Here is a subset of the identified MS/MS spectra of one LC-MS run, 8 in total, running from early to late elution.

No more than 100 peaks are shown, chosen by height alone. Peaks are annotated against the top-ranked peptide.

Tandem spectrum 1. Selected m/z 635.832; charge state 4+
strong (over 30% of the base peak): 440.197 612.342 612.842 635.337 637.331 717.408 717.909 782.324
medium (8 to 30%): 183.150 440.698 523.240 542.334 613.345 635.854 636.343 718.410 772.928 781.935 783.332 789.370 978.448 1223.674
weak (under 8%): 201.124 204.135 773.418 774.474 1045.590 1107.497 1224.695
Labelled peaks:
mz,ion
204.135,y2 +GK
542.334,y6
1223.674,y12
612.342,y12++
717.408,y14++ +PL
781.935,y15++ +E
782.324,b7
440.197,b8++ +P
978.448,b9 +V
1107.497,b10 +E
772.928,y15-H2O++
773.418,y15-NH3++
440.698,b8++ iso1
612.842,y12++ iso1
613.345,y12++ iso2
717.909,y14++ iso1
718.410,y14++ iso2
783.332,b7 iso1
Candidates:
1) LTAHDDEPVEPLPGERLEPGLAGK, probability 90%
Theoretical neutral mass: 2539.2918 Da; Source protein: Zinc finger/thioredoxin putative domain-containing protein (PP_4819, Q88DK6); Neutral mass: 2539.299 Da; Order not shown by the fragments: L1-E7, P11-L12, P13-E18, P19-A22, G23-K24

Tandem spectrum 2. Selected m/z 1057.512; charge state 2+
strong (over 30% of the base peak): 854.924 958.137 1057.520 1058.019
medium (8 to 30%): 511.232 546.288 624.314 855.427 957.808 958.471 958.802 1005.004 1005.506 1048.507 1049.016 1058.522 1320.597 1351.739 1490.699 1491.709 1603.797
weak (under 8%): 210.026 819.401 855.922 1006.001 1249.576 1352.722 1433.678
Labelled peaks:
mz,ion
546.288,y6
819.401,y8 +C(cam)I
1249.576,y12
1320.597,y13 +A
1433.678,y14 +L
1490.699,y15 +G
1603.797,y16 +L
511.232,b4
624.314,b5 +L
1048.507,p-H2O++
1057.520,p++
1049.016,p-H2O++ iso1
1058.019,p++ iso1
1058.522,p++ iso2
1491.709,y15 iso1
Candidates:
1) ELMHLGLADESVC(cam)IGPASSK, probability 90%
Theoretical neutral mass: 2113.0184 Da; Source protein: Biotin carboxylase (accC, Q88QD6); Neutral mass: 2113.009 Da; Order not shown by the fragments: E1-H4, D9-V12, C13-I14, G15-K20

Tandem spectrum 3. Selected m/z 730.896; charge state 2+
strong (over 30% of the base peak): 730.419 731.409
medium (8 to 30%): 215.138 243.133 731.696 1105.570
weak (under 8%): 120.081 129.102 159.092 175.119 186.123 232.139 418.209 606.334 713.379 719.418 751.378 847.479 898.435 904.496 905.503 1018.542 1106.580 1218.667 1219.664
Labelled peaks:
mz,ion
175.119,y1 +R
606.334,y6
719.418,y7 +L
847.479,y9 +GA
904.496,y10 +G
1018.542,y11 +N
1105.570,y12 +S
1218.667,y13 +I
243.133,b2 +IE
215.138,a2
120.081,imm(F)
905.503,y10 iso1
1106.580,y12 iso1
1219.664,y13 iso1
Candidates:
1) IEISNGGALGGGLFR, probability 99%
Theoretical neutral mass: 1459.7783 Da; Source protein: histidine kinase (PP_0769, Q88PS9); Neutral mass: 1459.777 Da; Order not shown by the fragments: I1-E2, G7-A8, G10-F14

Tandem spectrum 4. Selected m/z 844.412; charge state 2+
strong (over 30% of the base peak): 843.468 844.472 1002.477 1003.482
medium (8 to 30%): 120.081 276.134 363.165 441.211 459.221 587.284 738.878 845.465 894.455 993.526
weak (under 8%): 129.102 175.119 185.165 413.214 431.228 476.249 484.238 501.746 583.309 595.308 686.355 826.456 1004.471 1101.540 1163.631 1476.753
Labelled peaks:
mz,ion
175.119,y1 +R
1002.477,y9
501.746,y9++
1101.540,y10 +V
459.221,b4
587.284,b5 +Q
686.355,b6 +V
441.211,b4-H2O
431.228,a4
276.134,int FQ
363.165,int SFQ
476.249,int ISFQ
120.081,imm(F)
1003.482,y9 iso1
Candidates:
1) (pyro)-QISFQVPQTNAMGQR, probability 90%
Theoretical neutral mass: 1686.8148 Da; Source protein: Curved DNA-binding protein (cbpA, Q88DH7); Neutral mass: 1686.809 Da; Order not shown by the fragments: Q1-F4, P7-Q14

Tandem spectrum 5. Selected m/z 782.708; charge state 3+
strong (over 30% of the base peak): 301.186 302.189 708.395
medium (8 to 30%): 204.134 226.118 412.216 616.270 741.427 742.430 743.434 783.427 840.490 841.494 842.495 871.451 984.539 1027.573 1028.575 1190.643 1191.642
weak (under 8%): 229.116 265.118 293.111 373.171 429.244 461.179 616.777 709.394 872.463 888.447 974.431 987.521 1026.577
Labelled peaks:
mz,ion
708.395,y6
871.451,y7 +Y
984.539,y8 +L
293.111,b2 +YE
974.431,b10
616.270,b12++ +QE
265.118,a2
412.216,int EGPK
616.777,b12++ iso1
709.394,y6 iso1
Candidates:
1) YEGPKGGPGMQEMLYPTSYLK, probability 90%
Theoretical neutral mass: 2345.1072 Da; Source protein: Dihydroxy-acid dehydratase (ilvD, Q88CQ2); Neutral mass: 2345.102 Da; Order not shown by the fragments: Y1-E2, G3-M10, Q11-E12, P16-K21
Apparently also in the isolation window: GSVEYWVAQIQPGK (2+, m/z 781.40): y2 204.134, y3 301.186, b4 373.171, y4 429.244, y8 840.490

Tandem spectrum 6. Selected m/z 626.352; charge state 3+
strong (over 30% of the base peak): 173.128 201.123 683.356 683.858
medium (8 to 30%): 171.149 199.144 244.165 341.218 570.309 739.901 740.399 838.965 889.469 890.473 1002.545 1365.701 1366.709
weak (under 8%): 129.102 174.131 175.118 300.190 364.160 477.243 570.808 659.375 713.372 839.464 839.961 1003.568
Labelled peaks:
mz,ion
175.118,y1 +R
889.469,y7
1002.545,y8 +I
570.309,y9++ +H
1365.701,y11 +PE
683.356,y11++
739.901,y12++ +L
838.965,y14++ +VV
201.123,b2 +TV
300.190,b3 +V
173.128,a2
171.149,int VV-CO
199.144,int VV
364.160,int PEH
477.243,int LPEH
174.131,a2 iso1
570.808,y9++ iso1
683.858,y11++ iso1
740.399,y12++ iso1
839.464,y14++ iso1
839.961,y14++ iso2
890.473,y7 iso1
1366.709,y11 iso1
Candidates:
1) TVVVLPEHIGTWLWAR, probability 99%
Theoretical neutral mass: 1876.0359 Da; Source protein: CN hydrolase domain-containing protein (PP_2005, Q88LD0); Neutral mass: 1876.034 Da; Order not shown by the fragments: T1-V2, P6-E7, G10-A15

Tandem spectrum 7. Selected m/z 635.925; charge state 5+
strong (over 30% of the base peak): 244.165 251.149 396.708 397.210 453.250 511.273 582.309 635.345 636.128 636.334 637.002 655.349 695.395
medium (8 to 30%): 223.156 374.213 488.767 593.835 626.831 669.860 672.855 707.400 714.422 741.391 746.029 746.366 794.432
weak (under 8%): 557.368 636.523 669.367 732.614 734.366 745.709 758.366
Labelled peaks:
mz,ion
374.213,y3 +AQR
511.273,y4 +H
582.309,y5 +A
695.395,y6 +L
672.855,y12++
741.391,y13++ +H
251.149,b2 +HL
655.349,b6
396.708,b7++ +H
453.250,b8++ +L
488.767,b9++ +A
223.156,a2
397.210,b7++ iso1
Candidates:
1) HLAGIYHLAASGETSWHGFAQFVLAHAQR, probability 90%
Theoretical neutral mass: 3174.5900 Da; Source protein: dTDP-4-dehydrorhamnose reductase (rfbD, Q88LZ2); Neutral mass: 3174.589 Da; Order not shown by the fragments: H1-L2, A3-Y6, A10-W16, G18-V23, A27-R29

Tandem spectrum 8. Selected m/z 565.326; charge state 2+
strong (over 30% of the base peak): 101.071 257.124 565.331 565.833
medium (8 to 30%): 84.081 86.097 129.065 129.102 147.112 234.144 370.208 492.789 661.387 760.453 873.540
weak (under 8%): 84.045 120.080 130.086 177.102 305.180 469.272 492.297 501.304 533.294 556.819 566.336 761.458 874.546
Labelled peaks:
mz,ion
147.112,y1 +K
234.144,y2 +S
257.124,b2 +QQ
370.208,b3 +L
129.102,y1-H2O
130.086,y1-NH3
101.071,a1
84.045,imm(Q-NH3)
84.081,imm(K-NH3)
86.097,imm(L/I)
Candidates:
1) QQLRRVDSK, probability 99%
Theoretical neutral mass: 1128.6364 Da; Source protein: Quinoprotein relay system zinc metallohydrolase 1 (IR015_17770, A0AAW4BWV2); Neutral mass: 1128.637 Da; Order not shown by the fragments: R4-D7

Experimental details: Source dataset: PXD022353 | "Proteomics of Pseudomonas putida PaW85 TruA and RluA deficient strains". Source species: Pseudomonas putida KT2440. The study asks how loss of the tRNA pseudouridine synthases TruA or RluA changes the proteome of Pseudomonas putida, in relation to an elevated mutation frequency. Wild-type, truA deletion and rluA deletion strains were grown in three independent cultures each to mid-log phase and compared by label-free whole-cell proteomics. Digestion of the proteins employed trypsin. Data were collected on LTQ Orbitrap XL.